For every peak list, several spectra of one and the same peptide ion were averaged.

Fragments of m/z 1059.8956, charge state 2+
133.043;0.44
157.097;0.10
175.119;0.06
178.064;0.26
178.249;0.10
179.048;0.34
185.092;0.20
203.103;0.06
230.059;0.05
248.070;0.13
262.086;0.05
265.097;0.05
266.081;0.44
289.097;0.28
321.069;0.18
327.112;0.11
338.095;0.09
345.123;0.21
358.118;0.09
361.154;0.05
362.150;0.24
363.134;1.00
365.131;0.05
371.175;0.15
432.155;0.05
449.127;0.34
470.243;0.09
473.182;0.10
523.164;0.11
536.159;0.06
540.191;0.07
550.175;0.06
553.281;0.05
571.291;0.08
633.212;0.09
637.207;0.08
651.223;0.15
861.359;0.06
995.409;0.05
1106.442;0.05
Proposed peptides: {"TTC(+57.02)C(+57.02)QPIC(+57.02)VTSC(+57.02)C(+57.02)QPSC(+57.02)": "90%"}
Chemical formula: C79H131N25O31S6
Bonds covered: 7 of 16
Source protein: Keratin-associated protein 9-3 (KRTAP9-3, Q9BYQ3)
Organism: Homo sapiens
Identified fragments:
- imm. C(cam), 133.043
- y1+, 179.048
- b2-H2O+, 185.092
- b2+, 203.103
- y2-H2O+, 248.070
- internal TC(+57.02), 262.086
- y2+, 266.081
- internal C(+57.02)Q, 289.097
- internal C(+57.02)C(+57.02), 321.069
- b3-H2O+, 345.123
- internal C(+57.02)VT, 361.154
- b3+, 363.134
- internal PIC(+57.02), 371.175
- internal C(+57.02)C(+57.02)Q, 449.127
- internal PIC(+57.02)V, 470.243
- y4-H2O+, 473.182
- b4+, 523.164
- internal SC(+57.02)C(+57.02)Q, 536.159
- internal TC(+57.02)C(+57.02)Q, 550.175
- internal PIC(+57.02)VT, 571.291
- b5-H2O+, 633.212
- b5+, 651.223
- b7+, 861.359

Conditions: Species: Homo sapiens. Fragmentation type: HCD.